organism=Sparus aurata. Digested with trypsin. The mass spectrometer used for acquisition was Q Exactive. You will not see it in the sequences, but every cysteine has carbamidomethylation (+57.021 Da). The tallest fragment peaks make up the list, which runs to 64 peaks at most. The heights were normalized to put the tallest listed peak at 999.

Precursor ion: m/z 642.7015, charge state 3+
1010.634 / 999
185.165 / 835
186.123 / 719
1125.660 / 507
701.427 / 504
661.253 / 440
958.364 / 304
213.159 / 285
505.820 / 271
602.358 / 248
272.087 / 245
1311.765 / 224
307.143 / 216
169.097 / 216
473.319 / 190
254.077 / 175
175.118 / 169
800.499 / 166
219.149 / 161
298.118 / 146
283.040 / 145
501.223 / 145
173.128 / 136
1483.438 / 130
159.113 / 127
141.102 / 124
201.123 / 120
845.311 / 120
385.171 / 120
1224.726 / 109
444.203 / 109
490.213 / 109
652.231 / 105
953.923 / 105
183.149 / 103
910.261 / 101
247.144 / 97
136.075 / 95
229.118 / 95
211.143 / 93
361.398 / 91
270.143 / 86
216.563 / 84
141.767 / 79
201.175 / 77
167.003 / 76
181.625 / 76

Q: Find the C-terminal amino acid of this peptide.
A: Arginine, symbol R.

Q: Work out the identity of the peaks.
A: 175.118 is y1, 473.319 is y4, 602.358 is y5, 701.427 is y6, 800.499 is y7, 1010.634 is y9, 505.820 is y9^2+, 1125.660 is y10, 1224.726 is y11, 1311.765 is y12, 213.159 is b2, 185.165 is a2, 173.128 is internal SL-CO, 183.149 is internal PL-CO, 186.123 is internal GK, 201.123 is internal SL, 211.143 is internal PL, 229.118 is internal ID

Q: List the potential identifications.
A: VIDSSLSVDPLVVELGKR
Estimated probability: 99%